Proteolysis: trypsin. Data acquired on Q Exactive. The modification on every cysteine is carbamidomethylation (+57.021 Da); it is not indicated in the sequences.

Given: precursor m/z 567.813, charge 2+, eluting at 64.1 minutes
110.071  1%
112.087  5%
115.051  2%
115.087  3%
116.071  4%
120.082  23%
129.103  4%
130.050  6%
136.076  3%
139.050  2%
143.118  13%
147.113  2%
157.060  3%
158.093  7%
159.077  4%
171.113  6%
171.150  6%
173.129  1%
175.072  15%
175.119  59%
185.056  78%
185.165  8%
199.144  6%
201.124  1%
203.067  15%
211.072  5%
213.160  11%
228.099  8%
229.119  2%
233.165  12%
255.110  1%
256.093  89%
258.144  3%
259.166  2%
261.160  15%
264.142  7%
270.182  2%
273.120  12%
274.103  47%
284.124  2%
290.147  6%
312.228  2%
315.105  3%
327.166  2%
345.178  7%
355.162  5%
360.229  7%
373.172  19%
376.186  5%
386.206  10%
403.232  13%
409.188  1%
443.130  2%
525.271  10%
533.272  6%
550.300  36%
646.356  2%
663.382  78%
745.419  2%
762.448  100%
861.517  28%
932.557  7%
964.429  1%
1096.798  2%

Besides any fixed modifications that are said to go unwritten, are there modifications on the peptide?
Negative.

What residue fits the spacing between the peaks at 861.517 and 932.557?
The step is 71.040; alanine (A) has residue mass 71.037 and matches it.

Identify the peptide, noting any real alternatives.
DSAVVLFLDR
Posterior probability: 99%
Lower-ranked matches: none

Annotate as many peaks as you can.
y6+ (762.448), b3-H2O+ (256.093), b2-H2O+ (185.056), y5+ (663.382), y1+ (175.119), b3+ (274.103), y4+ (550.300), y7+ (861.517), immonium F (120.082), b4+ (373.172), a2+ (175.072), b2+ (203.067), int. LF (261.160), y3+ (403.232), int. AV-CO (143.118), y2-NH3+ (273.120), int. LF-CO (233.165), int. VL (213.160), y3-NH3+ (386.206), int. VL-CO (185.165), a4+ (345.178), y8+ (932.557), int. VLF (360.229), y1-NH3+ (158.093), int. AV (171.113), y4-NH3+ (533.272), y2+ (290.147), int. VV (199.144), int. VV-CO (171.150), immonium R-NH3 (112.087), int. FLD (376.186), b4-H2O+ (355.162), int. SA (159.077), int. SAV (258.144), int. AVV (270.182), int. LD (229.119), int. VVL (312.228), y5-NH3+ (646.356), y6-NH3+ (745.419), int. LD-CO (201.124)

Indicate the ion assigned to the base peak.
m/z 762.448 = y6+; the last 6 residues (VLFLDR), charge 1+.

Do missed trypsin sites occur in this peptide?
No, none.

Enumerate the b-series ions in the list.
b2, b3 and b4.